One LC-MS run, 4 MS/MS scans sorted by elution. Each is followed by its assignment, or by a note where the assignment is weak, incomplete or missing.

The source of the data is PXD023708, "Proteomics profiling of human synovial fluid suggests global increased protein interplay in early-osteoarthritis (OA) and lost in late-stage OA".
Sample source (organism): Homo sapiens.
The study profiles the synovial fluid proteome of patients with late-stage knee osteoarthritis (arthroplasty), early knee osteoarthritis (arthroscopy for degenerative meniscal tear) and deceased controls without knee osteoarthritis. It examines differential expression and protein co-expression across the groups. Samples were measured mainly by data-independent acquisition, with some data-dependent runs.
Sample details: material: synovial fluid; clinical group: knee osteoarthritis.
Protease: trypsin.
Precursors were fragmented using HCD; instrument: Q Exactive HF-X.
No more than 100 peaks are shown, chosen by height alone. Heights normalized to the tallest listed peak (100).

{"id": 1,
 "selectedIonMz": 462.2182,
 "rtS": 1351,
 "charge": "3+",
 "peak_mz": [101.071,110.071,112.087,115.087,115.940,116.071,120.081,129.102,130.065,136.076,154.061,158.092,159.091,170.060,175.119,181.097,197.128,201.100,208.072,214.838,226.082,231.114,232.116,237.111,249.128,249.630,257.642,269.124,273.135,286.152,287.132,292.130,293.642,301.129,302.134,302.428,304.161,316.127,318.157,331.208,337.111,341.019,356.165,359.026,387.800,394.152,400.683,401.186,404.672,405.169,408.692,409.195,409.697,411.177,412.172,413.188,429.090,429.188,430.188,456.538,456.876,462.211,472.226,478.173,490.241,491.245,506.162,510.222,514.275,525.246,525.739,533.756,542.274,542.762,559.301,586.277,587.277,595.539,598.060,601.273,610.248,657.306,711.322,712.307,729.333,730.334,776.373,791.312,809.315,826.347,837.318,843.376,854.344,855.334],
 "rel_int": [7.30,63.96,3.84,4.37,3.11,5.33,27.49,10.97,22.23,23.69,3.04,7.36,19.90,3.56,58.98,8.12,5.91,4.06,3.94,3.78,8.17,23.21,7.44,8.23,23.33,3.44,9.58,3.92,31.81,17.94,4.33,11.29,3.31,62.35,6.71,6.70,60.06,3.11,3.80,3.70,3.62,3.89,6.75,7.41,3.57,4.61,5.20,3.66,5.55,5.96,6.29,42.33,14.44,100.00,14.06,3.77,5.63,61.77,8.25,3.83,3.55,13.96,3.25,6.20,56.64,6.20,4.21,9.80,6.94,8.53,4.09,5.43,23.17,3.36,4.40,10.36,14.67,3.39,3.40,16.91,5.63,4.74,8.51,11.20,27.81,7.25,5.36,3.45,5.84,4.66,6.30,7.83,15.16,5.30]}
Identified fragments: 175.119 y1; 304.161 y2; 490.241 y3; 601.273 y4; 729.333 y5; 843.376 y6; 542.762 y8++; 301.129 b2; 429.188 b3; 542.274 b4; 158.092 y1-NH3; 286.152 y2-H2O; 287.132 y2-NH3; 472.226 y3-H2O; 237.111 y3-NH3++; 711.322 y5-H2O; 712.307 y5-NH3; 356.165 y5-H2O++; 826.347 y6-NH3; 413.188 y6-H2O++; 533.756 y8-H2O++; 411.177 b3-H2O; 525.246 b4-NH3; 273.135 a2; 514.275 a4; 456.538 precursor-NH3+++; 292.130 YQ internal; 316.127 WE internal; 101.071 imm(Q); 110.071 imm(H); 112.087 imm(R-NH3); 136.076 imm(Y); 159.091 imm(W); 302.134 b2 isotope; 430.188 b3 isotope; 456.876 precursor-NH3+++ isotope; 491.245 y3 isotope; 730.334 y5 isotope
Peptide candidates:
1. HYQINQQ(-17.03)WER (weak, 60%)
2. HYQINQ(-17.03)QWER (very weak, 15%)
3. other (very weak, 25%)
The fragments leave the site open.

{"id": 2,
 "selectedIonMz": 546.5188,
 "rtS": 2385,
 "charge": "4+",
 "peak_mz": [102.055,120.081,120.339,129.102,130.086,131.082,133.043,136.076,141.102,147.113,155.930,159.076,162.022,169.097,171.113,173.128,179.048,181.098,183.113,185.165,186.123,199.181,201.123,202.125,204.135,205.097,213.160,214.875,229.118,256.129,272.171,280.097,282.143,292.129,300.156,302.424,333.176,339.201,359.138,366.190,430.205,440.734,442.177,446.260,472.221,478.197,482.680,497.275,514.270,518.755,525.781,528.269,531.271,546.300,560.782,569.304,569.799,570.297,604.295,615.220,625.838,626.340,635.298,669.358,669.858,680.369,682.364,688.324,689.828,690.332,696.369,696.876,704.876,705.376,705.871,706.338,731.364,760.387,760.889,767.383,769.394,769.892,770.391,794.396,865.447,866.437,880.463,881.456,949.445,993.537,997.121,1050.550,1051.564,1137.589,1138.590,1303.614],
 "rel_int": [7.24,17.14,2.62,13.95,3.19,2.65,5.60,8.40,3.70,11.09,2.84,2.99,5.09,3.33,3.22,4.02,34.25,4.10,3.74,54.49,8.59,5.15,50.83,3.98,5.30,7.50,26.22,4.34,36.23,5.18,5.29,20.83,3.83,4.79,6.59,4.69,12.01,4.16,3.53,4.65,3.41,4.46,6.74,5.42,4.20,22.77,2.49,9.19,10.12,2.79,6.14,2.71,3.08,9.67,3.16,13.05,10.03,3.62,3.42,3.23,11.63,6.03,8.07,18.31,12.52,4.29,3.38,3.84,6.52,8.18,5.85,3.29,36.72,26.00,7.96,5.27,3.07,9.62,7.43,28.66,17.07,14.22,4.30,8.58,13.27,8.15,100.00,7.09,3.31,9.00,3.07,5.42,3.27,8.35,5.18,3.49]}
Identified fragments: 147.113 y1; 204.135 y2; 635.298 y6; 706.338 y7; 430.205 b3; 690.332 b5; 604.295 b9++; 689.828 b11++; 129.102 y1-H2O; 130.086 y1-NH3; 186.123 y2-H2O; 688.324 y7-H2O; 120.081 imm(F); 136.076 imm(Y)
Peptide candidates:
1. KWDPYK(+57.02)QGFGNVATNTDGK (very weak, 35%)
2. other (moderate, 65%)

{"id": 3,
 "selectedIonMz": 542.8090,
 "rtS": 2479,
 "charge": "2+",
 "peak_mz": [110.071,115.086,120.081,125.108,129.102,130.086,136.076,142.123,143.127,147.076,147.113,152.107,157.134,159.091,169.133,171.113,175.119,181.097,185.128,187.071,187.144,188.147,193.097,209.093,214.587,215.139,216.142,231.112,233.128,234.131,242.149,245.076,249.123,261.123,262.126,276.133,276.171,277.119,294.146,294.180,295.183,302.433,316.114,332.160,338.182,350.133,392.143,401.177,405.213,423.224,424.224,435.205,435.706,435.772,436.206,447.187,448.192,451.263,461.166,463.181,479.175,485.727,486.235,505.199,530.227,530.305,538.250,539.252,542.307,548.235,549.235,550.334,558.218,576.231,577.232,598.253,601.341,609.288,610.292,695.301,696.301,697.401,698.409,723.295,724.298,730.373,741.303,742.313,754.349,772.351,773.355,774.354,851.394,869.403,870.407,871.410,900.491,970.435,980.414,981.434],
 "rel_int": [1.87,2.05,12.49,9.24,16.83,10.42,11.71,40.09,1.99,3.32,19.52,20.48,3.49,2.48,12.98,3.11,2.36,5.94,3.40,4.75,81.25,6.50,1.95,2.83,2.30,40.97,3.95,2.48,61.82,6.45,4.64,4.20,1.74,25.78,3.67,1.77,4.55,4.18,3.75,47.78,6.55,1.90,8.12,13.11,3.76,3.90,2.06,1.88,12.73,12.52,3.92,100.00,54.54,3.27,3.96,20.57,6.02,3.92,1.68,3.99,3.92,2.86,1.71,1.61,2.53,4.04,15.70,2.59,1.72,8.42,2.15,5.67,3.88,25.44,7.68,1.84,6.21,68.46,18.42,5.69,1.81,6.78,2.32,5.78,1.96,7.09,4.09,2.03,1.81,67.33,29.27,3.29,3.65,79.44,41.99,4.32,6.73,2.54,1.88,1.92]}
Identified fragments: 175.119 y1; 530.305 y5; 601.341 y6; 900.491 y9; 185.128 b2; 242.149 b3; 157.134 a2
Peptide candidates:
1. LAGLEAGLQGR (weak, 50%)
2. other (weak, 50%)

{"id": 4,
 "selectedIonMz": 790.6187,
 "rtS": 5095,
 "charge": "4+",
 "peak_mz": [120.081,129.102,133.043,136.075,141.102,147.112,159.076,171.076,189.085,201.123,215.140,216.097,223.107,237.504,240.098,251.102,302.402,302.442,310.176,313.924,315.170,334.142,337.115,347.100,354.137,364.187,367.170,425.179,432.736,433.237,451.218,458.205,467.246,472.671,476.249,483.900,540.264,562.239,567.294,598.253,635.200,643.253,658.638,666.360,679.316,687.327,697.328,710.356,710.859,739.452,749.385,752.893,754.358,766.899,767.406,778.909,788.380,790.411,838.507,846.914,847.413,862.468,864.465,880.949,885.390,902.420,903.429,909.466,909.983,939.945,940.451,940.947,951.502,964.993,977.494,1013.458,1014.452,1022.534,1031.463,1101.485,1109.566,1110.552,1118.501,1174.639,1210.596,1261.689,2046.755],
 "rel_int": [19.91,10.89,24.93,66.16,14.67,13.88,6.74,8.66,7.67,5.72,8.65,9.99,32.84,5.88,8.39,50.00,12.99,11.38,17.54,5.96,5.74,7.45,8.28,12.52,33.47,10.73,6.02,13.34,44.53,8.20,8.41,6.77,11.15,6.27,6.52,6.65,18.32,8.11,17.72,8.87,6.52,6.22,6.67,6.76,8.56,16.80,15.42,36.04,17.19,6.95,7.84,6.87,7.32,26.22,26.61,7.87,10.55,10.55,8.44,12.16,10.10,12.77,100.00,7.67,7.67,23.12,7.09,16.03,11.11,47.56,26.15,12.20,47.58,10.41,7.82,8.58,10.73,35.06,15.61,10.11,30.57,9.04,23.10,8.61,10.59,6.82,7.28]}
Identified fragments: 147.112 y1; 310.176 y2; 540.264 y4; 687.327 y5; 788.380 y6; 902.420 y7; 1031.463 y8; 1118.501 y9; 315.170 b2; 749.385 b6; 862.468 b7; 977.494 b8; 710.356 b12++; 766.899 b13++; 846.914 b14++; 939.945 b16++; 129.102 y1-H2O; 885.390 y7-NH3; 1013.458 y8-H2O; 1014.452 y8-NH3; 1101.485 y9-NH3; 347.100 C(+57.02)AD internal; 120.081 imm(F); 133.043 imm(C(cam)); 136.075 imm(Y); 710.859 b12++ isotope; 767.406 b13++ isotope; 847.413 b14++ isotope; 903.429 y7 isotope; 940.451 b16++ isotope; 940.947 b16++ 2nd isotope
Peptide candidates:
1. K(+57.02)ELSSFIDKGQELC(+57.02)ADYSENTFTEYK (weak, 55%)
2. KE(+57.02)LSSFIDKGQELC(+57.02)ADYSENTFTEYK (very weak, 10%)
3. (+57.02)-KELSSFIDKGQELC(+57.02)ADYSENTFTEYK (very weak, 5%)
4. other (very weak, 30%)
The fragments leave the site open.